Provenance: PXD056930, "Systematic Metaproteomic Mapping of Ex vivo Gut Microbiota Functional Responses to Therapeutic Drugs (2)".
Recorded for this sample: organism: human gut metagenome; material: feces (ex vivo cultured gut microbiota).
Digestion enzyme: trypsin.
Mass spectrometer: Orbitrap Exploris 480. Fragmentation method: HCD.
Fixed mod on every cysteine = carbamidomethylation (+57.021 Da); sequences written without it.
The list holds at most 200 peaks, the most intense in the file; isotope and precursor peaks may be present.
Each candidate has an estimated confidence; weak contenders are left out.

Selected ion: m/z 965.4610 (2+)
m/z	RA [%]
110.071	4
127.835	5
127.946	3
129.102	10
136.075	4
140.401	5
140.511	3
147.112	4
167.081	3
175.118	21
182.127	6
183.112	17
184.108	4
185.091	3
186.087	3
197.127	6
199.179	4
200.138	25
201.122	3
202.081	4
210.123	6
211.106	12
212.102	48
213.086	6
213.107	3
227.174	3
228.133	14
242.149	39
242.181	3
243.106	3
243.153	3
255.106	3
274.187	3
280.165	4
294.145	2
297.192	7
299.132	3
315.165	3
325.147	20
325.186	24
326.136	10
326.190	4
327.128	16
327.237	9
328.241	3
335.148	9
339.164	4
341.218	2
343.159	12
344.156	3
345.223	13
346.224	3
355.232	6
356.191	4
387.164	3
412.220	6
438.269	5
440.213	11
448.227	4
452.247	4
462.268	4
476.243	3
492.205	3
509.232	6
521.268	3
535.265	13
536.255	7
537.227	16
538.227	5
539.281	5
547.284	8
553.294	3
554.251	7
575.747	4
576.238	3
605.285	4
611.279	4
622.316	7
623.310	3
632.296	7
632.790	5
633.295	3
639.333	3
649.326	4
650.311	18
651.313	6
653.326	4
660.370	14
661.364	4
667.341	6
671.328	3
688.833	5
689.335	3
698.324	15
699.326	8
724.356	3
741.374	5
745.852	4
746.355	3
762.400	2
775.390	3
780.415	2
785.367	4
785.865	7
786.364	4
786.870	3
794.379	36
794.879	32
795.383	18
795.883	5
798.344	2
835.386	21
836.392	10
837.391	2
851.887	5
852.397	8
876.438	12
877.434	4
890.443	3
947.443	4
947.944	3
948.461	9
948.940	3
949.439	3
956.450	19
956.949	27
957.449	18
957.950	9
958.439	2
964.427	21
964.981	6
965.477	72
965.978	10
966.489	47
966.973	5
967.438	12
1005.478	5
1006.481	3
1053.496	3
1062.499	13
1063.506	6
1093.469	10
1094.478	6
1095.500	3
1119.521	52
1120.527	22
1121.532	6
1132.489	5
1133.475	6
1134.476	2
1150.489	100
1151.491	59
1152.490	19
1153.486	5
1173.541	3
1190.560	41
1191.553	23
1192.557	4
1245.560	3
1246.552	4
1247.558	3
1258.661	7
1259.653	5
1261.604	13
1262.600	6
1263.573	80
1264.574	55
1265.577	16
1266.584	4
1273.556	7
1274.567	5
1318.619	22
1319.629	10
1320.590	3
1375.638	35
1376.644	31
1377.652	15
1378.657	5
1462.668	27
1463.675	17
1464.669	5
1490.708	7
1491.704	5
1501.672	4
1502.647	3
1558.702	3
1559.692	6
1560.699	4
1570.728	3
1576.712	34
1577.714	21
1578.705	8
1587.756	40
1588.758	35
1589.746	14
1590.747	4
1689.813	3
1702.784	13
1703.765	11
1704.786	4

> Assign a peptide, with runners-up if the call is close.
QVDPNIIGEEHYSICR
How sure: 99%

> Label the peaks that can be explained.
110.071 immonium H | 136.075 immonium Y | 175.118 y1 | 183.112 internal-SI-18 | 184.108 internal-PN-28 | 185.091 internal-DP-28 | 199.179 internal-II-28 | 200.138 a2 | 201.122 internal-SI | 210.123 b2-18 | 211.106 b2-17 | 212.102 internal-PN | 213.086 internal-DP | 213.107 internal-PN iso1 | 227.174 internal-II | 228.133 b2 | 315.165 a3 | 325.147 b3-18 | 325.186 internal-PNI | 326.136 b3-17 | 326.190 internal-PNI iso1 | 327.128 internal-DPN | 335.148 y2 | 341.218 internal-NII | 343.159 b3 | 412.220 a4 | 438.269 internal-PNII | 440.213 b4 | 448.227 y3 | 535.265 y4 | 537.227 b5-17 | 538.227 b5-17 iso1 | 554.251 b5 | 575.747 y9^2 | 632.296 y10^2 | 649.326 b6-18 | 650.311 b6-17 | 651.313 b6-17 iso1 | 667.341 b6 | 688.833 y11^2 | 689.335 y11^2 iso1 | 698.324 y5 | 699.326 y5 iso1 | 745.852 y12^2 | 746.355 y12^2 iso1 | 780.415 b7 | 785.367 y13-18^2 | 785.865 y13-17^2 | 786.364 y13-17^2 iso1 | 786.870 y13-17^2 iso2 | 794.379 y13^2 | 794.879 y13^2 iso1 | 795.383 y13^2 iso2 | 795.883 y13^2 iso3 | 835.386 y6 | 836.392 y6 iso1 | 837.391 y6 iso2 | 851.887 y14^2 | 956.450 prec-18^2 | 956.949 prec-17^2 | 957.449 prec-17^2 iso1 | 957.950 prec-17^2 iso2 | 1093.469 y8 | 1094.478 y8 iso1 | 1132.489 y9-18 | 1133.475 y9-17 | 1134.476 y9-17 iso1 | 1150.489 y9 | 1151.491 y9 iso1 | 1152.490 y9 iso2 | 1153.486 y9 iso3 | 1245.560 y10-18 | 1246.552 y10-17 | 1247.558 y10-17 iso1 | 1263.573 y10 | 1264.574 y10 iso1 | 1265.577 y10 iso2 | 1266.584 y10 iso3 | 1490.708 y12 | 1491.704 y12 iso1 | 1570.728 y13-17 | 1587.756 y13 | 1588.758 y13 iso1 | 1702.784 y14